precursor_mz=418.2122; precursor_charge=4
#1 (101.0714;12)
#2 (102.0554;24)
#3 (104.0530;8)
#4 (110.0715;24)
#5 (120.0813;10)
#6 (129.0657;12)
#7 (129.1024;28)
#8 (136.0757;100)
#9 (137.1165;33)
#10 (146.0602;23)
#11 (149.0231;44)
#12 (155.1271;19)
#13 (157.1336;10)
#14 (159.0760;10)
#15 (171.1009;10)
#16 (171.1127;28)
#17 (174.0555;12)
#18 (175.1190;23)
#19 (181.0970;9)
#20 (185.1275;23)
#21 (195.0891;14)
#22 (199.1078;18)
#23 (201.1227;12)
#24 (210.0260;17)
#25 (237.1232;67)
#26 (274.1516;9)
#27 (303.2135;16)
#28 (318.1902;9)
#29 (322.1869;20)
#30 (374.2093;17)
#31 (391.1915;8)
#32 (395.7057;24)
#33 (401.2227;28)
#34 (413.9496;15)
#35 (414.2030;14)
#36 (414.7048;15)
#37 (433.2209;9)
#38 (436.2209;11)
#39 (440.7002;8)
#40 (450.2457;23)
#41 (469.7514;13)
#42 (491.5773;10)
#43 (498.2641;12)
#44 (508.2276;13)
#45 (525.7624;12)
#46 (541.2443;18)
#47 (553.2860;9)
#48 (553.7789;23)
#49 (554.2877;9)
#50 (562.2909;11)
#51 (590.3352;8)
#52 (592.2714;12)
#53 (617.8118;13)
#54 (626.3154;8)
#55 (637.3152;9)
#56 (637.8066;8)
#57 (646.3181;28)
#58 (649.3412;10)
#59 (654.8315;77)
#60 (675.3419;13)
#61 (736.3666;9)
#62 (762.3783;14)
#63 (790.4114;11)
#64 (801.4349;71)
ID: PTYGQQGHPNTWKR
Confidence in the match: 99%
Other possibilities: none in contention
Modifications: none
Formula: C74H108N24O21
Theoretical neutral mass: 1668.8121 Da
Precursor mass error: +4.5 ppm
Organism: Homo sapiens
Residues whose order the peaks leave open: P1-T2, P9-N10, T11-W12
Peak labels: {"101.0714": "imm Q", "110.0715": "imm H", "136.0757": "imm Y", "171.1127": "a2", "175.1190": "y1", "181.0970": "b2-H2O", "195.0891": "int GH", "199.1078": "b2", "303.2135": "y2", "401.2227": "y6^2+", "413.9496": "precursor-NH3^4+", "414.2030": "precursor-NH3^4+ M+1", "469.7514": "y7^2+", "498.2641": "y8^2+", "553.2860": "y9-H2O^2+", "553.7789": "y9-NH3^2+", "562.2909": "y9^2+", "590.3352": "y4", "617.8118": "y10-NH3^2+", "626.3154": "y10^2+", "646.3181": "y11-NH3^2+", "654.8315": "y11^2+", "736.3666": "y12^2+", "801.4349": "y6"}

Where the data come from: The sample is from Homo sapiens. The experiment used HCD for fragmentation.